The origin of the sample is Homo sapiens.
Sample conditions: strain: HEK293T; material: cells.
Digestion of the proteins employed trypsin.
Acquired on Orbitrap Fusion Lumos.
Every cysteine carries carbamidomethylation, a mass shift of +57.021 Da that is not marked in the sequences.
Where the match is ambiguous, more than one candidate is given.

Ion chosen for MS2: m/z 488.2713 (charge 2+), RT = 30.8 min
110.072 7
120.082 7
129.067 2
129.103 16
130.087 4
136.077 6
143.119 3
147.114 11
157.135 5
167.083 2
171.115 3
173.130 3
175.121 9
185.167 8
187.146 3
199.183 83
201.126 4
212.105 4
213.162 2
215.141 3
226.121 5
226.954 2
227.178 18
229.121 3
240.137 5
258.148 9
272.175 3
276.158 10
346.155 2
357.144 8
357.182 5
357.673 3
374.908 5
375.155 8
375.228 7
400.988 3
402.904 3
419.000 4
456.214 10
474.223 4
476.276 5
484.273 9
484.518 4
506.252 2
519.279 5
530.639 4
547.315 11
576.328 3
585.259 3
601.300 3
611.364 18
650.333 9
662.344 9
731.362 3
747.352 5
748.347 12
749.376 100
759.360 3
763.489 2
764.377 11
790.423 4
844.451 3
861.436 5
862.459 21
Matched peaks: 147.11 is y1 +K, 276.16 is y2 +E, 375.23 is y3 +V, 476.28 is y4 +T, 547.32 is y5 +A, 662.34 is y6 +D, 749.38 is y7 +S, 862.46 is y8 +L, 227.18 is b2 +LL, 129.10 is y1-H2O, 130.09 is y1-NH3, 258.15 is y2-H2O, 731.36 is y7-H2O, 844.45 is y8-H2O, 199.18 is a2, 173.13 is int LS-CO, 201.13 is int LS, 229.12 is int VE, 375.16 is int SDAT
Likeliest peptide: LLSDATVEK
Chance of being right: 0.99
Also possible: none close
Theoretical neutral mass: 974.5284 Da
Explained intensity: 59%
Protein: Protein FAM50A (FAM50A, Q14320)
Location: 290-298
Observed mass: 974.528 Da
Order not shown by the fragments: none